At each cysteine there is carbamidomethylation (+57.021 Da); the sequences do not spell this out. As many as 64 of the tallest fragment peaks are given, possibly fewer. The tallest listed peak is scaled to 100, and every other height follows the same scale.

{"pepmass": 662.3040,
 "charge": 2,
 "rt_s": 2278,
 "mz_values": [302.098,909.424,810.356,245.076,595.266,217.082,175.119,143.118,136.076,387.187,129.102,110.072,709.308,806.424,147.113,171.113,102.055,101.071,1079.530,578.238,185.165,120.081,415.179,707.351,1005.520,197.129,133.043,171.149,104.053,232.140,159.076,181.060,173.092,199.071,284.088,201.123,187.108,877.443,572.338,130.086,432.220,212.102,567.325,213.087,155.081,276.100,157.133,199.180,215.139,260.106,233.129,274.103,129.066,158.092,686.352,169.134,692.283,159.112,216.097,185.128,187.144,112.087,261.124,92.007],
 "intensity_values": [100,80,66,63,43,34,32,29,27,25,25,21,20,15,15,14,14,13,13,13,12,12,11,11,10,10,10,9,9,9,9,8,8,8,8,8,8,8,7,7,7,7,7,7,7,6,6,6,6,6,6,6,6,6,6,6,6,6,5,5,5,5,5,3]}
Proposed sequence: DEGIVTNPYCR
Probability correct: 0.99
Not ruled out: none close
Mods: only the fixed ones
Elemental formula: C55H86N16O20S
Calculated mass: 1322.5925 Da
Precursor mass error: +0.7 ppm
Share of listed intensity explained: 67%
Bond coverage: 7 of 10
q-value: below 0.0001
Organism: Phaeocystis antarctica
Fragment assignments: 102.055 is imm(E), 112.087 is imm(R-NH3), 133.043 is imm(C(cam)), 136.076 is imm(Y), 143.118 is int(GI-CO), 158.092 is y1-NH3, 171.113 is int(GI), 175.119 is y1, 201.123 is int(VT), 212.102 is int(NP), 216.097 is int(TN), 217.082 is a2, 233.129 is int(PY-CO), 245.076 is b2, 261.124 is int(PY), 274.103 is a3, 284.088 is b3-H2O, 302.098 is b3, 387.187 is a4, 415.179 is b4, 578.238 is y4-NH3, 595.266 is y4, 692.283 is y5-NH3, 709.308 is y5, 810.356 is y6, 909.424 is y7, 1079.530 is y9

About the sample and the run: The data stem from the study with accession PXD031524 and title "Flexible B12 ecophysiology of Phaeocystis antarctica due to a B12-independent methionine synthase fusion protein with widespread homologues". Sample species: Phaeocystis antarctica. For digestion, trypsin was used. Instrument | Q Exactive.